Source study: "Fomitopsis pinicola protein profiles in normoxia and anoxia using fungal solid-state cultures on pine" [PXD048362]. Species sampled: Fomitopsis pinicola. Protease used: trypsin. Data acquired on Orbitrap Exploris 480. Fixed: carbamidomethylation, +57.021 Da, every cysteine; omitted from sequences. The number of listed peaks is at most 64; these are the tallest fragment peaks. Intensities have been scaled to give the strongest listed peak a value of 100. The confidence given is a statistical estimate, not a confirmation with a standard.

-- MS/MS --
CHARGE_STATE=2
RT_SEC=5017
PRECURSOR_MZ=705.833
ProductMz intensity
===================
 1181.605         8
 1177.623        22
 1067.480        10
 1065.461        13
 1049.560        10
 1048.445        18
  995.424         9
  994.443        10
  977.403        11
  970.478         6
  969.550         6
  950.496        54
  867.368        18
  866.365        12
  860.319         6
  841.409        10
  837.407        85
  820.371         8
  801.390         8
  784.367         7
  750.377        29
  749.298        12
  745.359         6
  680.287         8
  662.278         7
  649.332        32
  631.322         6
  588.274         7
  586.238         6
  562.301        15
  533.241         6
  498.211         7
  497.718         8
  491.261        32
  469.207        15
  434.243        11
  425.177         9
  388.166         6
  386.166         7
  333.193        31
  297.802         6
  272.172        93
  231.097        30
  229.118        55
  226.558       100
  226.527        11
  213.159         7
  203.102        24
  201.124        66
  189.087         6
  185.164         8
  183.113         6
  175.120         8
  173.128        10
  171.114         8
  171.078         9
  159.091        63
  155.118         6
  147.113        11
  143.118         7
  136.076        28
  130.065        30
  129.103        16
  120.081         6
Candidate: TELSLSDMFDPR - 99%
Theoretical neutral mass: 1409.6497 Da; Share of listed intensity explained: 17%; Order not fixed by the main ion series: T1-E2, S4-L5, D7-D10
Annotated peaks: 120.081 Imm-F, 175.120 y(1)+, 203.102 a(2)+, 231.097 b(2)+, 272.172 y(2)+, 425.177 y(7)-H2O++, 631.322 b(6)+, 867.368 y(7)+, 1067.480 y(9)+